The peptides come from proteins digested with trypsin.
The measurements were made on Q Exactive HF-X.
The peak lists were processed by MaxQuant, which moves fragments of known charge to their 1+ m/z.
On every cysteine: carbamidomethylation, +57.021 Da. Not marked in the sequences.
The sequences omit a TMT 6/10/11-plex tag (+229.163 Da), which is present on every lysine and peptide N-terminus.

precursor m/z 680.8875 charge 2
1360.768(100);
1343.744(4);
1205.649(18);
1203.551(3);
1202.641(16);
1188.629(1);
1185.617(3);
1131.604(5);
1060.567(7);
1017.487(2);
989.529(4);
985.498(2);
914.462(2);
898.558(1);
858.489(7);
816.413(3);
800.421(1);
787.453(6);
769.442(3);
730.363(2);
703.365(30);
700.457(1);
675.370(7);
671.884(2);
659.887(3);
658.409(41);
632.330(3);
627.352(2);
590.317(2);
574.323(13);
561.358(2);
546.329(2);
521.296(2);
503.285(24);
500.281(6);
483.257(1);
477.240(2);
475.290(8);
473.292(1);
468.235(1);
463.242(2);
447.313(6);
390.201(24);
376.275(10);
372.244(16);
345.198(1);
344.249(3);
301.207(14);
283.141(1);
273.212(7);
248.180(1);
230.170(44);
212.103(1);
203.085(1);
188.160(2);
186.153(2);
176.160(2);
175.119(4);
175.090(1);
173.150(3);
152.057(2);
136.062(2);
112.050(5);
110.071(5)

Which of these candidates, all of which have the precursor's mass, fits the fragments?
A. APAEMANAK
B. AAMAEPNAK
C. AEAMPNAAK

B
Matched b and y ions: 8 for A, 16 for B and 7 for C.

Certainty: 0.99
Explained peaks: {"y1": 376.275, "y2": 447.313, "y3": 561.358, "y4": 658.409, "y5": 787.453, "y6": 858.489, "y7": 989.529, "y8": 1060.567, "b1": 301.207, "b2": 372.244, "b3": 503.285, "b4": 574.323, "b5": 703.365, "b6": 800.421, "b7": 914.462, "b8": 985.498, "y5-H2O": 769.442, "a1": 273.212, "a2": 344.249, "a3": 475.290, "a4": 546.329, "a5": 675.370, "precursor-H2O++": 671.884, "precursor": 1360.768, "AM-CO internal": 175.090, "AM internal": 203.085, "PN internal": 212.103, "PNA internal": 283.141, "tag ion": 230.170}